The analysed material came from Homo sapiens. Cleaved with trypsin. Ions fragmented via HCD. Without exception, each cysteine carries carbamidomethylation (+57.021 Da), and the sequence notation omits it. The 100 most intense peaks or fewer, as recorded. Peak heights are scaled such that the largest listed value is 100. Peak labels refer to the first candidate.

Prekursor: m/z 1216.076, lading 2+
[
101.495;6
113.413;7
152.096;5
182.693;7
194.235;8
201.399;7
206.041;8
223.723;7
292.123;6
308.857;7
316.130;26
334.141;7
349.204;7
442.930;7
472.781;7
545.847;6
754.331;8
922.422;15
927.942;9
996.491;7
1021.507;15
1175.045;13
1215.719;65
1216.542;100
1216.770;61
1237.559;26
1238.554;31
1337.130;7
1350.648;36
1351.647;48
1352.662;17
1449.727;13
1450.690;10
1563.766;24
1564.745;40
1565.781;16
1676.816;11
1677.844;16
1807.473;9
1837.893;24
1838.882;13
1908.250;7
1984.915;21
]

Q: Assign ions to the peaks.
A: y3 at 349.20, y8 at 922.42, y9 at 1021.51, y11 at 1237.56, y12 at 1350.65, y13 at 1449.73, y14 at 1564.75, y15 at 1677.84, y16 at 1837.89, y17 at 1984.92, b3 at 334.14, b6 at 754.33, b3-18 at 316.13, y11 M+1 at 1238.55, y12 M+1 at 1351.65, y16 M+1 at 1838.88

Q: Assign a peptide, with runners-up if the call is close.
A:
#1 MTTLFCIN[Deamidated]VLSEVCGQDITTK | 99%

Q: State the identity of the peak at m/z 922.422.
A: m/z 922.422 is identified as y8, representing the last 8 residues (CGQDITTK), charge 1+.